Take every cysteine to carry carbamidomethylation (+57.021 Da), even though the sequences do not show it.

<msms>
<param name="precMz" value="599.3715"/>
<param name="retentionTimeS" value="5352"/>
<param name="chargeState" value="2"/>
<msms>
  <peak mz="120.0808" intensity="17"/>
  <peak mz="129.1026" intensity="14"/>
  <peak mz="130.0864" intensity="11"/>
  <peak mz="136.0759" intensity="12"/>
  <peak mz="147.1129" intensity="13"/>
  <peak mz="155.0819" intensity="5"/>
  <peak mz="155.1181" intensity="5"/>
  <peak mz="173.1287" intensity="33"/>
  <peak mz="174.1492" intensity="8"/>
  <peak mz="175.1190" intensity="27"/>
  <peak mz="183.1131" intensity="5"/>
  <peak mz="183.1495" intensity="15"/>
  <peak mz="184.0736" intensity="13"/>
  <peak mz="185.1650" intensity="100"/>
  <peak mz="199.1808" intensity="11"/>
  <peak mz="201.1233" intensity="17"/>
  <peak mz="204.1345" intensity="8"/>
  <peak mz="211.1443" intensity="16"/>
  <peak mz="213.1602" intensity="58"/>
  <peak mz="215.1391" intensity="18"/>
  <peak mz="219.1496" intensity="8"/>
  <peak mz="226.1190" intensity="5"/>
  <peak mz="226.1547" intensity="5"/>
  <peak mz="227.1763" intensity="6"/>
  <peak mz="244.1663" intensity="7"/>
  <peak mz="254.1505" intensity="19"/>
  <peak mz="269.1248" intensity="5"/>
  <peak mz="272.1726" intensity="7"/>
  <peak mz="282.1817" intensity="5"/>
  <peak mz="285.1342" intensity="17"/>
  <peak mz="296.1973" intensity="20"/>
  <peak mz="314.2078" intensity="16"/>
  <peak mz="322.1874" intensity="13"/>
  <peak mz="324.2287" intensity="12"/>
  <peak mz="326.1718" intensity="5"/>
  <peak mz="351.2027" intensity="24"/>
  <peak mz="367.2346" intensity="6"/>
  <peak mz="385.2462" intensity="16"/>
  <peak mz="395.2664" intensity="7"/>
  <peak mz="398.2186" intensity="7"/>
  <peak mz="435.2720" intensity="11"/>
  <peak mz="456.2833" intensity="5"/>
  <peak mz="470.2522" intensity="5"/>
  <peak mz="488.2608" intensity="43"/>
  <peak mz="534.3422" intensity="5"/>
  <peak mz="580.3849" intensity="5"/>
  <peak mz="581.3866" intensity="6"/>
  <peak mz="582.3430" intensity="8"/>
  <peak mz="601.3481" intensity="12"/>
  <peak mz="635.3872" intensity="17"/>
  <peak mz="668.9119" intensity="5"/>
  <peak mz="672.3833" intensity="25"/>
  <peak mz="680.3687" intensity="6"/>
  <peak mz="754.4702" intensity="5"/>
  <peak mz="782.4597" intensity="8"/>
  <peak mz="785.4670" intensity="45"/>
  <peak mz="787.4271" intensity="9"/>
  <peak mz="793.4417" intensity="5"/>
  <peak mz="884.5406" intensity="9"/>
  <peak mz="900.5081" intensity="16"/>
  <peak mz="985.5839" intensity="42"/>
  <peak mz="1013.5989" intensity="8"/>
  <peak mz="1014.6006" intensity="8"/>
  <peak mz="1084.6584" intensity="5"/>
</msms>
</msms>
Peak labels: 120.0808 = immonium F, 129.1026 = y1-H2O, 130.0864 = y1-NH3, 147.1129 = y1, 173.1287 = int VT-CO, 183.1131 = int VT-H2O, 185.1650 = a2, 201.1233 = int VT, 204.1345 = y2, 213.1602 = b2, 285.1342 = int HF, 296.1973 = b3-H2O, 314.2078 = b3, 322.1874 = int AIH, 351.2027 = y3, 385.2462 = int TVLA, 395.2664 = b4-H2O, 398.2186 = int IHF, 435.2720 = int LAIH, 470.2522 = y4-H2O, 488.2608 = y4, 601.3481 = y5, 672.3833 = y6, 785.4670 = y7, 884.5406 = y8, 985.5839 = y9, 1084.6584 = y10
Interpretation: LVTVLAIHFGK
P(correct): 99%
Modifications: none
Calculated mass: 1196.7281 Da
Explained intensity: 64%
Precursor neutral mass: 1196.728 Da
Stretches of unproven order: none

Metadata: The sample comes from Homo sapiens. Experimental condition: clinical group: histologically normal; time: fetal; material: liver; extract: basic reversed-phase peptide fractionation; method: basic reversed-phase fractionation, LTQ Orbitrap Elite; fraction: 09. Tandem mass spectra were obtained by HCD.